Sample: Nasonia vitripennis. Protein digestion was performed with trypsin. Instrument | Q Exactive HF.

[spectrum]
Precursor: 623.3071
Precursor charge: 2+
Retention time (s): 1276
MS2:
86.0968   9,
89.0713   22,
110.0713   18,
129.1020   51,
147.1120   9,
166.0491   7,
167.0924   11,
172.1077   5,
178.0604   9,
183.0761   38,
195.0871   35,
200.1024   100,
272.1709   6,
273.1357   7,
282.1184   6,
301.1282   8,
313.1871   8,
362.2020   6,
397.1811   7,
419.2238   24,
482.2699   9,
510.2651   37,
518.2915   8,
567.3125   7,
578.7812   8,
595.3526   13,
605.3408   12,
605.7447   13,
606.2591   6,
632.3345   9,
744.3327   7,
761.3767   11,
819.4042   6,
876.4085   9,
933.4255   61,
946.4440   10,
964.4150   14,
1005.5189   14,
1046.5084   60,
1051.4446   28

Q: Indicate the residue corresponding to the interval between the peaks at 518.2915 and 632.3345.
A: Observed difference: 114.0430. Matching residue: asparagine (N). Residue mass: 114.0429.

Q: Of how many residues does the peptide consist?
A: 12 residues long.

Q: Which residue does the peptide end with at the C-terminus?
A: Lysine, symbol K.

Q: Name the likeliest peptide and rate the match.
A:
- AQLGDENVGSQK (99%)

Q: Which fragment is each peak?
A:
  200.1024 b2
  933.4255 y9
  1046.5084 y10
  129.1020 y1-H2O
  183.0761 b2-NH3
  419.2238 y4
  761.3767 y7
  876.4085 y8
  86.0968 immonium L/I
  632.3345 y6
  147.1120 y1
  518.2915 y5
  578.7812 y11-H2O++
  313.1871 b3
  362.2020 y3
  172.1077 a2